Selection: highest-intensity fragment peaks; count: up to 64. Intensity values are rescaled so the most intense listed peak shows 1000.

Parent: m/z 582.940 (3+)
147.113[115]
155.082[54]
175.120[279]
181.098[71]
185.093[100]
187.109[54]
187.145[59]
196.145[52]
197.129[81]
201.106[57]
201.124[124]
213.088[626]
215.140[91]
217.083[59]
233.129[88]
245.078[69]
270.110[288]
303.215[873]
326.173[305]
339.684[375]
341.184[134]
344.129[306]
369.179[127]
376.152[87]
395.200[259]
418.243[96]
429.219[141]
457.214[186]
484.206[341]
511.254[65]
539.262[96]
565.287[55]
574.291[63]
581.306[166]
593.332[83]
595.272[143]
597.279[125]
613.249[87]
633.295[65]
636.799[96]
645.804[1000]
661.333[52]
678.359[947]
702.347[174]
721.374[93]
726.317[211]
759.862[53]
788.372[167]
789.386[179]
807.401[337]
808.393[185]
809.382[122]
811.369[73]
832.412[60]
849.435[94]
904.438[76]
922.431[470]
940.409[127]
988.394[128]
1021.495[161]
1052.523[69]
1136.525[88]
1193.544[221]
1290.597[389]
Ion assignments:
- PG internal, 155.082
- y1+, 175.120
- PD-CO internal, 185.093
- a2+, 201.106
- PD internal, 213.088
- DE-CO internal, 217.083
- DE internal, 245.078
- PGD internal, 270.110
- y2+, 303.215
- PDL internal, 326.173
- y5++, 339.684
- b3+, 344.129
- PGDV internal, 369.179
- PYD internal, 376.152
- y6-H2O++, 395.200
- y3+, 418.243
- a4+, 429.219
- b4+, 457.214
- PGDVD internal, 484.206
- y8++, 511.254
- y14+++, 539.262
- y4+, 581.306
- PDLPGD internal, 595.272
- y10++, 597.279
- PGDVDE internal, 613.249
- y11-H2O++, 636.799
- y11++, 645.804
- y5-NH3+, 661.333
- y5+, 678.359
- y12++, 702.347
- b7+, 726.317
- y13++, 759.862
- y6-H2O+, 789.386
- y6+, 807.401
- y14++, 808.393
- y7+, 922.431
- b9+, 940.409
- y8+, 1021.495
- y9+, 1136.525
- y10+, 1193.544
- y11+, 1290.597
Proposed peptide: MPDLPGDVDEPYDKR
Confidence: near certain
Modified residues: none | Matched intensity: 83% | Cleavages seen: 14 of 14 | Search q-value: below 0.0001 | Protein match: Kynurenine--oxoglutarate transaminase 1 (KYAT1, A0A6J2EZ51) | Residues: 385-399 | Neutral mass: 1745.798 Da

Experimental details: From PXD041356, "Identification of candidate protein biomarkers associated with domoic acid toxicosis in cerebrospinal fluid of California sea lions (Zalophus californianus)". The origin of the sample is Zalophus californianus. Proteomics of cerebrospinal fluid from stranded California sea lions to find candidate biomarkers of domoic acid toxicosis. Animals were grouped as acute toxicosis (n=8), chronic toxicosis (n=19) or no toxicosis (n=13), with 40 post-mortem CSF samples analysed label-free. Recorded for this sample: material: cerebrospinal fluid; setting: stranded animals in rehabilitation, collected post-mortem. Cleavage enzyme: trypsin. The mass spectrometer used for acquisition was Orbitrap Fusion Lumos.